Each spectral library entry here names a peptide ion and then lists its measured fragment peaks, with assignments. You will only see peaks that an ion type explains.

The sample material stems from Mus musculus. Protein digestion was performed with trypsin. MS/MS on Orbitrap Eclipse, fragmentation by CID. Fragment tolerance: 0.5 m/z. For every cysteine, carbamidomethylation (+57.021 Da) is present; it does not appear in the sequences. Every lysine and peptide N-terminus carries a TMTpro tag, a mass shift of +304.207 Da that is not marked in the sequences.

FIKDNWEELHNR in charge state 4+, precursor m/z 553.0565
289.14	8	y2+
399.22	5	y6++
426.21	28	y3+
452.39	11	b1+
492.45	5	y7++
499.56	38	b3++
539.28	18	y4+
614.01	100	b5++
668.30	31	y5+
669.28	13	y5+ 13C
679.25	14	b11+++
707.03	43	b6++
771.54	26	b7++
797.42	26	y6+
798.38	7	y6+ 13C
835.87	20	b8++
892.48	9	b9++
Est. probability: 99%

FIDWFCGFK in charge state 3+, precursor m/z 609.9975
408.24	56	y4++
451.43	100	y1+
507.21	35	b5++
578.25	7	b6-H2O++
587.35	45	b6++
598.37	36	y2+
655.48	63	y3+
656.56	21	y3+ 13C
680.37	17	b3+
689.16	28	y8++ or b8++
815.38	14	y4+
1013.54	15	b5+
Est. probability: 99%

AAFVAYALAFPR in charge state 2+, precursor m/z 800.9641
376.27	34	b1+
447.44	25	b2+
490.39	22	y4+
594.34	26	b3+
693.39	34	b4+
764.43	35	b5+
837.54	15	y7+
908.58	41	y8+
998.52	17	b7+
1007.52	40	y9+
1111.62	14	b8+
1154.51	48	y10+
1155.31	12	y10+ 13C
1182.62	21	b9+
1225.66	100	y11+
Est. probability: 99%

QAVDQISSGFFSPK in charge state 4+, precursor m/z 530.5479
274.70	65	y2++
318.29	15	y3++
423.85	19	b5++
451.39	16	y1+
480.52	99	b6++
504.38	14	b2+
515.14	16	b7-H2O++
548.46	53	y2+
549.56	9	y2+ 13C
581.05	100	y8++
586.94	7	b9-H2O++
603.52	23	b3+
635.37	8	y3+
637.57	23	y9++
669.51	24	b10++
701.66	7	y10++
718.44	5	b4+
743.16	22	b11++
759.09	19	y11++
777.66	10	b12-H2O++
786.62	38	b12++
846.49	18	b5+
959.50	6	b6+
Est. probability: 99%